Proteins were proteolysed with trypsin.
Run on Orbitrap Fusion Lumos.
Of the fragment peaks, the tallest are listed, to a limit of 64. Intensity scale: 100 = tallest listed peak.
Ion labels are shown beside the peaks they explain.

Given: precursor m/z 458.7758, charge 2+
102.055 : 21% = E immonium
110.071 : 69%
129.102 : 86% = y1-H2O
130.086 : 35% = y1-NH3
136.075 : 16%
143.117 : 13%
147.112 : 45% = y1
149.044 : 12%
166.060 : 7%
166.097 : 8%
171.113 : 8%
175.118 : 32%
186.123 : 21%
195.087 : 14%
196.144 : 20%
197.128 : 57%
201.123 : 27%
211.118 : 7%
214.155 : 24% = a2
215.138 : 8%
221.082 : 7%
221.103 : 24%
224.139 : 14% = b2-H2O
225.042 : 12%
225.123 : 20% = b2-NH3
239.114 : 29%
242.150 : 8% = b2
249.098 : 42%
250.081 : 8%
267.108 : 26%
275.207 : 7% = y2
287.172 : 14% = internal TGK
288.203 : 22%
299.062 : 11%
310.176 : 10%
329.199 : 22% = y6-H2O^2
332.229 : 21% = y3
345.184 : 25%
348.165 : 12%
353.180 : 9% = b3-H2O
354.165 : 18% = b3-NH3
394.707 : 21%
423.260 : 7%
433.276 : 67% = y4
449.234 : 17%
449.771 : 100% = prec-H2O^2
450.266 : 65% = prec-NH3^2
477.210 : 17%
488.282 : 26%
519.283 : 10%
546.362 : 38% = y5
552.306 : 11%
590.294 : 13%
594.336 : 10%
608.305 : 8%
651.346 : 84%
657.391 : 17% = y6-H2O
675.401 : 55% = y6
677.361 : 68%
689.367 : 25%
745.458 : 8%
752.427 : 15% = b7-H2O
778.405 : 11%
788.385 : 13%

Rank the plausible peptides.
{"QLEITGKK": "99%"}

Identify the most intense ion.
The m/z 449.771 peak is prec-H2O^2, meaning the whole peptide after loss of water.